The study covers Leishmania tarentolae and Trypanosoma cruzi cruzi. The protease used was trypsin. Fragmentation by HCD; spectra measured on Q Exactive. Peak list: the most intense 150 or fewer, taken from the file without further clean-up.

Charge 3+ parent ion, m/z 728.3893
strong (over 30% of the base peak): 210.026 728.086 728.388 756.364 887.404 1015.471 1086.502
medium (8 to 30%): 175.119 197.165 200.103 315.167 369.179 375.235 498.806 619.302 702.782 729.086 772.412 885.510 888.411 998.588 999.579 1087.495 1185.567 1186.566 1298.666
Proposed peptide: KIDTLNSLLVAQMHEDLSR (near certain, 99%)
PTMs: none | Formula: C93H159N27O31S | Matched intensity: 64% | Bonds covered: 10 of 18 | Species: Leishmania tarentolae | Order taken from the database: K1-S7, E15-D16, L17-S18
Ion assignments:
175.119 → y1
200.103 → int AQ
315.167 → int LNS
375.235 → y3
619.302 → y5
728.388 → precursor+++
756.364 → y6
772.412 → b7
885.510 → b8
887.404 → y7
888.411 → y7 13C
998.588 → b9
1015.471 → y8
1086.502 → y9
1185.567 → y10
1186.566 → y10 13C
1298.666 → y11